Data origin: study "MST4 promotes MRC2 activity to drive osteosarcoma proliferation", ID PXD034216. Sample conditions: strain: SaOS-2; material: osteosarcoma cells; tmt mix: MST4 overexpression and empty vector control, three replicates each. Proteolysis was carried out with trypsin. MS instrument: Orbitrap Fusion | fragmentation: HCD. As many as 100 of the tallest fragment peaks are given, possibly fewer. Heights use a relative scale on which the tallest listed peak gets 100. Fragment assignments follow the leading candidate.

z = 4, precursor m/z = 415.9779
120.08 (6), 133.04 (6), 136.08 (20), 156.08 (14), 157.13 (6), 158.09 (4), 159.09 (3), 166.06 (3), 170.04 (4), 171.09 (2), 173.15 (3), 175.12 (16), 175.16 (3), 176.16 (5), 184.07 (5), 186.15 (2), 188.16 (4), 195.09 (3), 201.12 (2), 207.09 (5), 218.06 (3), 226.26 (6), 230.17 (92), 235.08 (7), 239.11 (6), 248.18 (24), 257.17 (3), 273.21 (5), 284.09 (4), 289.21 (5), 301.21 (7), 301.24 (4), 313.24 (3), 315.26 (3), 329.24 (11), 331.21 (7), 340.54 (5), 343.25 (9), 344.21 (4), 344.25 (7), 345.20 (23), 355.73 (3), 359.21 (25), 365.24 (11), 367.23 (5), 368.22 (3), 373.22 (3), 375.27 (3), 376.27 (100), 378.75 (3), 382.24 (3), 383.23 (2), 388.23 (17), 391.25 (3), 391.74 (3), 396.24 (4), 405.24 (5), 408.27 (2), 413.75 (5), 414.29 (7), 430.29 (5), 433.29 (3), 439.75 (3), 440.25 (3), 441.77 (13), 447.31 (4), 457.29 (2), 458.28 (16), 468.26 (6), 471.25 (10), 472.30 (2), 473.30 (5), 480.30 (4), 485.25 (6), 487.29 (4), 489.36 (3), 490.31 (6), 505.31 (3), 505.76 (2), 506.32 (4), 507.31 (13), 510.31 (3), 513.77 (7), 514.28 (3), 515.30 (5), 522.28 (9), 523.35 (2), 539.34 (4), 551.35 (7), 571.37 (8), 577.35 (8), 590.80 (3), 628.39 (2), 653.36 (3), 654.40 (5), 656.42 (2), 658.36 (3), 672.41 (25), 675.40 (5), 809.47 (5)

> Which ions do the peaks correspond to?
y1 +K[TMT6plex] 376.27
y2 +M 507.31
b1 +[TMT6plex]-V 329.24
b2 +E 458.28
b3 +I 571.37
b4 +T 672.41
b5 +H 809.47
b5(2+) 405.24
b6(2+) +C[Carbamidomethyl] 485.25
b7(2+) +G 513.77
b4-H2O 654.40
b5-H2O(2+) 396.24
a1 301.24
a2 430.29
Imm-C(cam) 133.04
intact tag 230.17

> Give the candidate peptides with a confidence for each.
[TMT6plex]-VEITHC[Carbamidomethyl]GQMK[TMT6plex]
Estimated confidence: 0.99
Could also be: none in contention

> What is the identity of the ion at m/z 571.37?
The ion b3 gives the peak at m/z 571.37; it corresponds to the first 3 residues (VEI), charge 1+.

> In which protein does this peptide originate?
Protein argonaute-2 (AGO2, Q9UKV8), residues 267 to 276.

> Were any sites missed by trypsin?
No site was missed.